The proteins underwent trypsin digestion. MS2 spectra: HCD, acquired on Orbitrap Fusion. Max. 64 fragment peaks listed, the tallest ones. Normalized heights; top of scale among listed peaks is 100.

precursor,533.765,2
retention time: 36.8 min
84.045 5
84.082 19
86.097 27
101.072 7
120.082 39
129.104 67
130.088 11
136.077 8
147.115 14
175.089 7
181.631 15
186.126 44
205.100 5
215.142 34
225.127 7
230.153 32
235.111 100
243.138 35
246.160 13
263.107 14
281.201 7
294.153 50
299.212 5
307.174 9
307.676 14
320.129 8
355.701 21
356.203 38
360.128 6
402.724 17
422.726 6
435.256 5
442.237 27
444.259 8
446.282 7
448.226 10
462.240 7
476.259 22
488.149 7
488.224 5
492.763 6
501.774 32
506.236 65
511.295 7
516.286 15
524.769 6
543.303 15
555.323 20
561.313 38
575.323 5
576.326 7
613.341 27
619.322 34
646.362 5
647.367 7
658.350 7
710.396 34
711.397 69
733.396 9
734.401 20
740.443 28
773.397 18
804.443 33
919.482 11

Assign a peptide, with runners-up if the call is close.
1. DFGKLPDM(ox)K (99%)

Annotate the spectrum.
a2 at 235.111 | y1-H2O at 129.104 | y4 at 506.236 | y2 at 294.153 | int. GK at 186.126 | immonium F at 120.082 | b5 at 561.313 | y5 at 619.322 | y7 at 804.443 | precursor-CH4SO++ at 501.774 | y2-CH4SO at 230.153 | y7-CH4SO at 740.443 | immonium L/I at 86.097 | y4-CH4SO at 442.237 | y8++ at 476.259 | y5-CH4SO at 555.323 | immonium K-NH3 at 84.082 | b7 at 773.397 | y7++ at 402.724 | b5-H2O at 543.303 | y1 at 147.115 | b2 at 263.107 | y1-NH3 at 130.088 | b4 at 448.226 | b3 at 320.129 | y8-CH4SO++ at 444.259 | int. FGKL at 446.282 | int. PDM(ox) at 360.128 | precursor-H2O++ at 524.769 | int. GKL at 299.212 | y4-H2O at 488.224 | int. FG at 205.100